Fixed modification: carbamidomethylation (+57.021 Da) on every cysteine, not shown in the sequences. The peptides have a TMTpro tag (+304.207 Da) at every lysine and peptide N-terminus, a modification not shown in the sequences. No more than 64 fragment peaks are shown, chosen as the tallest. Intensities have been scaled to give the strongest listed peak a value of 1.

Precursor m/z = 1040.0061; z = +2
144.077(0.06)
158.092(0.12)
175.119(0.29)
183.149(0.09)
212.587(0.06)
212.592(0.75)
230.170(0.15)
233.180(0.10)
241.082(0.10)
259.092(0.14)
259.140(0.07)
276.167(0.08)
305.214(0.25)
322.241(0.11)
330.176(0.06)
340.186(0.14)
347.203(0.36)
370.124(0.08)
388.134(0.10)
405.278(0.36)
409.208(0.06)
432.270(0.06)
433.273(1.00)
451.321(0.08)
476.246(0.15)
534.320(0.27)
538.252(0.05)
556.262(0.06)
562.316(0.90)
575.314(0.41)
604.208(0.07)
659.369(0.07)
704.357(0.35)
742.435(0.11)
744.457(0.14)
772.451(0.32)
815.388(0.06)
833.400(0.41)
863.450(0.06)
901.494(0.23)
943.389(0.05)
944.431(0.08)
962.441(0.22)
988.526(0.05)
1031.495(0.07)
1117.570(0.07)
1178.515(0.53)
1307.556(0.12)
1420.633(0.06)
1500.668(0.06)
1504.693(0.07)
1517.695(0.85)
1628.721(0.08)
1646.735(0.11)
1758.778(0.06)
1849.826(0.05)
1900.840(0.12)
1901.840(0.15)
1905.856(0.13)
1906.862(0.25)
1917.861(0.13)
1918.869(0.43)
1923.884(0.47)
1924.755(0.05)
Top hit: QEPIESEEEEVEATR [99%]
Chemical formula: C80[13C]7H140N20[15N]2O36 | Precursor error: +0.0 ppm | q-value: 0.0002 | Protein's organism: Rattus norvegicus | Precursor neutral mass: 2077.998 Da | Residues whose order the peaks leave open: none
Assigned peaks: 158.092 -> y1-17 | 175.119 -> y1 | 241.082 -> int. EE-18 | 259.092 -> int. EE | 259.140 -> y2-17 | 276.167 -> y2 | 305.214 -> cleaved tag | 330.176 -> y3-17 | 340.186 -> int. EPI | 347.203 -> y3 | 370.124 -> int. EEE-18 | 388.134 -> int. EEE | 405.278 -> a1 | 433.273 -> b1 | 476.246 -> y4 | 534.320 -> a2 | 556.262 -> int. PIESE | 562.316 -> b2 | 575.314 -> y5 | 659.369 -> b3 | 704.357 -> y6 | 744.457 -> a4 | 772.451 -> b4 | 815.388 -> y7-18 | 833.400 -> y7 | 901.494 -> b5 | 944.431 -> y8-18 | 962.441 -> y8 | 988.526 -> b6 | 1031.495 -> prec-17(2+) | 1117.570 -> b7 | 1178.515 -> y10 | 1307.556 -> y11 | 1420.633 -> y12 | 1500.668 -> y13-17 | 1504.693 -> b10 | 1517.695 -> y13 | 1628.721 -> y14-18 | 1646.735 -> y14

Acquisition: Sample source (organism): Rattus norvegicus. Digestion: trypsin. Which instrument and fragmentation? Orbitrap Fusion and HCD.